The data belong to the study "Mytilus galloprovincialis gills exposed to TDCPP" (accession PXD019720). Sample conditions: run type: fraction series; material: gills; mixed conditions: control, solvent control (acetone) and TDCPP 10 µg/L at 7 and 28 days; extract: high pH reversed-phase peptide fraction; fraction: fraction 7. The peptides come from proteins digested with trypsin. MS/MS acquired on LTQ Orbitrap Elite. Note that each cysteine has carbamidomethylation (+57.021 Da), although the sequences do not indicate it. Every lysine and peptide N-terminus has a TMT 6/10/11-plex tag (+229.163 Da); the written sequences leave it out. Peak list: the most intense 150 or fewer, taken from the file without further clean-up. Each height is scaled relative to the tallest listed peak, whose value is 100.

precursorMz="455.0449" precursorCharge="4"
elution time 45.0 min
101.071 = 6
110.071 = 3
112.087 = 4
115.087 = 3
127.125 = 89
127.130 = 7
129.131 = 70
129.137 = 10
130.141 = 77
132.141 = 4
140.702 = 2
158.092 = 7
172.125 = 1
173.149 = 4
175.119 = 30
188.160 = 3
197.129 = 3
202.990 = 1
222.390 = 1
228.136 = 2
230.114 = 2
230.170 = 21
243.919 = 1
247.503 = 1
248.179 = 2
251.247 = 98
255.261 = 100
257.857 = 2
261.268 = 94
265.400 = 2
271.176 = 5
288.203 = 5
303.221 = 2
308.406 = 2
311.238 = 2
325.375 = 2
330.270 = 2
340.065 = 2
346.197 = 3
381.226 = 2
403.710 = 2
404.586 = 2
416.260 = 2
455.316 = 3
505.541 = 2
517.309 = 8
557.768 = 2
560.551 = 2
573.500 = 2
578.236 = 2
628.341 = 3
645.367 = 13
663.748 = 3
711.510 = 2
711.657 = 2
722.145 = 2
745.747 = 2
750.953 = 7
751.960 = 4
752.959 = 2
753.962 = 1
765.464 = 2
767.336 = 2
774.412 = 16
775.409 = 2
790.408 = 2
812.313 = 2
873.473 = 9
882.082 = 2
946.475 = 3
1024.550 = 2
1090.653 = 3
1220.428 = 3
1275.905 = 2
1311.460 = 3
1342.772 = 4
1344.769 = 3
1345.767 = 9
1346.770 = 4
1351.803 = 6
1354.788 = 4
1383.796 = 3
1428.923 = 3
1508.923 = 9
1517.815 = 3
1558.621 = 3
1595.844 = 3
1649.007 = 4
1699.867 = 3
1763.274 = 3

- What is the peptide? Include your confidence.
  {"KKVEQTQLR": "very strong, 99%"}

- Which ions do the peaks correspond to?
  175.12 (y1) | 288.20 (y2) | 416.26 (y3) | 517.31 (y4) | 645.37 (y5) | 774.41 (y6) | 873.47 (y7) | 158.09 (y1-NH3) | 271.18 (y2-NH3) | 628.34 (y5-NH3) | 101.07 (immonium Q) | 112.09 (immonium R-NH3) | 230.17 (intact tag) | 127.13 (tag reporter) | 127.13 (tag reporter) | 129.13 (tag reporter) | 129.14 (tag reporter) | 130.14 (tag reporter) | 775.41 (y6 iso1)

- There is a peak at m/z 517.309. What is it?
  m/z 517.309 corresponds to y4, i.e. the last 4 residues (TQLR), charge 1+.

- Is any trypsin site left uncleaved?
  It contains 2, located after K1 and K2.

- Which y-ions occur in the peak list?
  y1, y2, y3, y4, y5, y6 and y7.